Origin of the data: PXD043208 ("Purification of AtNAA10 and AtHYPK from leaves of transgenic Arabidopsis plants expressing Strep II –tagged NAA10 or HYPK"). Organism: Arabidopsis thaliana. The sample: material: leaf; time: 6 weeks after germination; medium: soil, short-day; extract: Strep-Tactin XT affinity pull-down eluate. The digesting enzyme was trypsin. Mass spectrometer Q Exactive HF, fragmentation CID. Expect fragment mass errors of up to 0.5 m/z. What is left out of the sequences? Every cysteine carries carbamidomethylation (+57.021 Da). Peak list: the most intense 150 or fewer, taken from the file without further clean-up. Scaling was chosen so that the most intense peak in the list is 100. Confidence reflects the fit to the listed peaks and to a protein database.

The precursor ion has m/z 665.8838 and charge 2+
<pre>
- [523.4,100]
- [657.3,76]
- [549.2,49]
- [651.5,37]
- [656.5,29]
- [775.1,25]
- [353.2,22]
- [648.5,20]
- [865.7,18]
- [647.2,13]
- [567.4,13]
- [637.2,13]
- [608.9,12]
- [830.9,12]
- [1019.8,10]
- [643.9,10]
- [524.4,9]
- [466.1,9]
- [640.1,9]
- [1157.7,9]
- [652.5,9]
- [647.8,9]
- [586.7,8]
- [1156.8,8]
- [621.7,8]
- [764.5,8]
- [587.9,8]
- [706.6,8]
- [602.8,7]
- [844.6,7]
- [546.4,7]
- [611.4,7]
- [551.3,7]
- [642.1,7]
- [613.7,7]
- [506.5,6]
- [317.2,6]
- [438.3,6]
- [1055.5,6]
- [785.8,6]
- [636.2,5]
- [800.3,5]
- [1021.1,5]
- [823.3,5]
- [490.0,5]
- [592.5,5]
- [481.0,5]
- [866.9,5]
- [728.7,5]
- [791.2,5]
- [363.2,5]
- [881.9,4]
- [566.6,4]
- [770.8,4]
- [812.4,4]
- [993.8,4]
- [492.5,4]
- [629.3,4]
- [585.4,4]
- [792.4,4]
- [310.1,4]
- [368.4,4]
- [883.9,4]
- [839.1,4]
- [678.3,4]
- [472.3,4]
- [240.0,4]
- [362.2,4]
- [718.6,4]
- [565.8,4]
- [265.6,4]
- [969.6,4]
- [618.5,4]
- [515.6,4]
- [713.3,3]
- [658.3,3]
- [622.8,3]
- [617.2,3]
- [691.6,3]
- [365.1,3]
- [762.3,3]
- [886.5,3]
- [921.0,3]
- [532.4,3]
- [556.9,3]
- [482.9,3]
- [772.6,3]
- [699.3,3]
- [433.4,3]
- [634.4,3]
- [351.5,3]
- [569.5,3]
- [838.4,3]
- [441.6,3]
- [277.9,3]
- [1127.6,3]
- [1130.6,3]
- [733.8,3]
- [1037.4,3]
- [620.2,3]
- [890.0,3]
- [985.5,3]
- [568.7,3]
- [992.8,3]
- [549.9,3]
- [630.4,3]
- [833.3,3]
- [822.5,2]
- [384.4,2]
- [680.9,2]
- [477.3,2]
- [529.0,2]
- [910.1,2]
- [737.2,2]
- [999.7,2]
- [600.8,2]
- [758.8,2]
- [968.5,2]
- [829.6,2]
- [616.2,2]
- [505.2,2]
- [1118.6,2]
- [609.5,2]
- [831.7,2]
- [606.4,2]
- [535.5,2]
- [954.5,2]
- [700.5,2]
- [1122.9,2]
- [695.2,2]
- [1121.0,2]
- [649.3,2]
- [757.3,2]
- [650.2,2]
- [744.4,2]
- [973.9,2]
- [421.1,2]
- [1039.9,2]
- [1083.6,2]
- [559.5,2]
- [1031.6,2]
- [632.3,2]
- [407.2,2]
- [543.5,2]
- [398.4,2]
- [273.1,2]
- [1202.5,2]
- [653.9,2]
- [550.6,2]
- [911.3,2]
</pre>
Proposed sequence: [Gln->pyro-Glu]-QQLLTLKPNHR
Confidence in the match: 0.99
Modified residues: cyclisation to pyroglutamate on the N-terminus | Matched intensity: 33% | Bond coverage: 7 of 10 | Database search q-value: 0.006
Peak annotations: 523.4 = y4 | 651.5 = y5 | 764.5 = y6 | 865.7 = y7 | 353.2 = b3 | 466.1 = b4 | 567.4 = b5 | 1019.8 = b9 | 1156.8 = b10 | 657.3 = prec-H2O²⁺ | 524.4 = y4+i | 652.5 = y5+i | 866.9 = y7+i